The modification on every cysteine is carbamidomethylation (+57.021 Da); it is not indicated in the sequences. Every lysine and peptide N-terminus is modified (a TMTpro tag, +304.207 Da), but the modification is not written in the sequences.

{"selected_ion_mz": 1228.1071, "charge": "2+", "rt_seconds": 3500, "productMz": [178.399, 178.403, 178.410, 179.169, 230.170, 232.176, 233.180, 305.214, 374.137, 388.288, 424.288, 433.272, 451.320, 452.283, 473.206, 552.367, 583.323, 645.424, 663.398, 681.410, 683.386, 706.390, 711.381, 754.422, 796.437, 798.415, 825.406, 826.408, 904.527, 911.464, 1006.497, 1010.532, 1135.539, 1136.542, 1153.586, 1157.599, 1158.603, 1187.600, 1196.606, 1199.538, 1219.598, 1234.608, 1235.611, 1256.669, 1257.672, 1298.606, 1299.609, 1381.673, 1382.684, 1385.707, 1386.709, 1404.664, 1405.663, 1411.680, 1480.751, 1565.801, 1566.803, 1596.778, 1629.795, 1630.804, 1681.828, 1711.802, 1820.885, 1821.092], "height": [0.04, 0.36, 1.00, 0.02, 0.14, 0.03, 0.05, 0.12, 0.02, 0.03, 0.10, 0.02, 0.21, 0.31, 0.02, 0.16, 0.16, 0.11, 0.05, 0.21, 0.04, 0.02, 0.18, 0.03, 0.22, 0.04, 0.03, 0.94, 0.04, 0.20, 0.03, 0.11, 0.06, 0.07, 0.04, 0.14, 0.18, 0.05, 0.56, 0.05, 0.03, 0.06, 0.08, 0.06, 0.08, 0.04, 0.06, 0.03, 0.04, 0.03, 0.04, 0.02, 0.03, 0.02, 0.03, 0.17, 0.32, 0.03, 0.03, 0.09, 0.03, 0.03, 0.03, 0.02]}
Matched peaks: whole tag at 305.214 | int PM(+15.99)E at 374.137 | a1 at 424.288 | y1 at 451.320 | b1 at 452.283 | int PM(+15.99)EV at 473.206 | y2 at 552.367 | b2 at 583.323 | y3-H2O at 663.398 | y3 at 681.410 | a3 at 683.386 | b3 at 711.381 | y4 at 796.437 | a4 at 798.415 | b4 at 826.408 | y5 at 911.464 | b6-CH4SO at 1006.497 | y6 at 1010.532 | b7-CH4SO at 1135.539 | b7-CH4SO M+1 at 1136.542 | y7 at 1157.599 | y7 M+1 at 1158.603 | b7 at 1199.538 | precursor-NH3(2+) at 1219.598 | b8-CH4SO at 1234.608 | b8-CH4SO M+1 at 1235.611 | y8 at 1256.669 | y8 M+1 at 1257.672 | b8 at 1298.606 | b8 M+1 at 1299.609 | b9-CH4SO at 1381.673 | b9-CH4SO M+1 at 1382.684 | y9 at 1385.707 | y9 M+1 at 1386.709 | b10-CH4SO at 1480.751 | y11-CH4SO at 1565.801 | y11 at 1629.795
Best candidate: FMQDPM(+15.99)EVFVDDETK, 0.99
PTMs: oxidation on M6; Chemical formula: C96[13C]14H169N19[15N]4O35S2; Matched intensity: 58%; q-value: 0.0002; Species: Homo sapiens

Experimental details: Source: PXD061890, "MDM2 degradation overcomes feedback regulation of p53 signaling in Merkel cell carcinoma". Source organism: Homo sapiens. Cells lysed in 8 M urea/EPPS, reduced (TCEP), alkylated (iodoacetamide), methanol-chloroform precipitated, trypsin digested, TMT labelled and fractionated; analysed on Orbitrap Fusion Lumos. The proteins had been digested by trypsin. Setup: Orbitrap Fusion Lumos, HCD.